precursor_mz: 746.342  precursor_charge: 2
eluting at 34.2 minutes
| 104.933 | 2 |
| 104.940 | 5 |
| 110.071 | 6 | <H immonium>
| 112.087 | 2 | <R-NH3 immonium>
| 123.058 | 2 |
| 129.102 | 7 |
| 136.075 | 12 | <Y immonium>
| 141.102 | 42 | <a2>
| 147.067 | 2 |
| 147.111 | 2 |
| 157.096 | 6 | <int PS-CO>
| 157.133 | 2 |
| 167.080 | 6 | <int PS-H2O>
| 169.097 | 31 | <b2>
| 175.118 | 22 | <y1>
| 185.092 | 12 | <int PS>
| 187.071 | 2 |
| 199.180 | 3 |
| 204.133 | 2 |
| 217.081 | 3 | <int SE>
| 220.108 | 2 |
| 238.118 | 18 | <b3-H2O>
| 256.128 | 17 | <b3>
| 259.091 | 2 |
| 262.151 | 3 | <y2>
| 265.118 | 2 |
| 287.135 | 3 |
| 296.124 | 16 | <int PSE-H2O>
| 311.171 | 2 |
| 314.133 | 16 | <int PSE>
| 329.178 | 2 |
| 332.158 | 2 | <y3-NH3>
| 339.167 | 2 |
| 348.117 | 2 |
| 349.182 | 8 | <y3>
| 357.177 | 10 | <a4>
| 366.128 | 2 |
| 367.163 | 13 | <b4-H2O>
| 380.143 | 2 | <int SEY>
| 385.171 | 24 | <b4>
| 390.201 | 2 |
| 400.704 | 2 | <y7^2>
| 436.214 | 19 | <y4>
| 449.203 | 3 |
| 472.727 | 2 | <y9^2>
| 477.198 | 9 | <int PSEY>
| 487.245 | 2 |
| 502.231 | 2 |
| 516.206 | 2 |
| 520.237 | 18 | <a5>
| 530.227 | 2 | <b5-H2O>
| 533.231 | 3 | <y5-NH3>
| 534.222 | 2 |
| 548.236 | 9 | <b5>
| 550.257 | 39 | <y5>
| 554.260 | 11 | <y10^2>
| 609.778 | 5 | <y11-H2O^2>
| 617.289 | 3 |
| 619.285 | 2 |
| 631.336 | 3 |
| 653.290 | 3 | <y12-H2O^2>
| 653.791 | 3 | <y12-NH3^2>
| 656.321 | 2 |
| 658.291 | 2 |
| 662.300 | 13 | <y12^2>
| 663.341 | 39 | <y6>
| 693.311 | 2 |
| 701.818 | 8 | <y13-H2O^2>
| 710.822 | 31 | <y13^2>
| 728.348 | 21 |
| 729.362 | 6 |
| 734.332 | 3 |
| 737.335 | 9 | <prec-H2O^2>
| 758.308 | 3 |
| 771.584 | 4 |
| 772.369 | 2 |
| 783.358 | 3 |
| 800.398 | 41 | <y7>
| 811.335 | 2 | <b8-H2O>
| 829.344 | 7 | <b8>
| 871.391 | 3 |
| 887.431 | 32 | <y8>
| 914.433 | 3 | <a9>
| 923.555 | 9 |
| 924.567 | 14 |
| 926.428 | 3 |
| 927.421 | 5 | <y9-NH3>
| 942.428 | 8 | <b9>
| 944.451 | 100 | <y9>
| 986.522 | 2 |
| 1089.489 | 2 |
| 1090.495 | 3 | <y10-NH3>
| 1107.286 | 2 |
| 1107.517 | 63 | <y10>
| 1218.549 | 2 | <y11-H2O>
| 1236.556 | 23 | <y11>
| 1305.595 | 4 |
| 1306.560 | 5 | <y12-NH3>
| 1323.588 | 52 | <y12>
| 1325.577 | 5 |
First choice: APSEYGSHLNSSSR (confidence 99%)
Molecular formula: C61H94N20O24; Calculated mass: 1490.6750 Da; Intensity explained: 84%

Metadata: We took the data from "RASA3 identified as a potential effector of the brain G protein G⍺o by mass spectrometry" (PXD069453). Source organism: Mus musculus. Conditions of this sample: material: whole brain lysate immunoprecipitate; treatment: anti-Gαo IP, GTPγS; dose: 100 µM nucleotide; extract: gel plug in-gel tryptic digest. Digestion protease: trypsin. Spectra from Q Exactive Plus, fragmentation method HCD.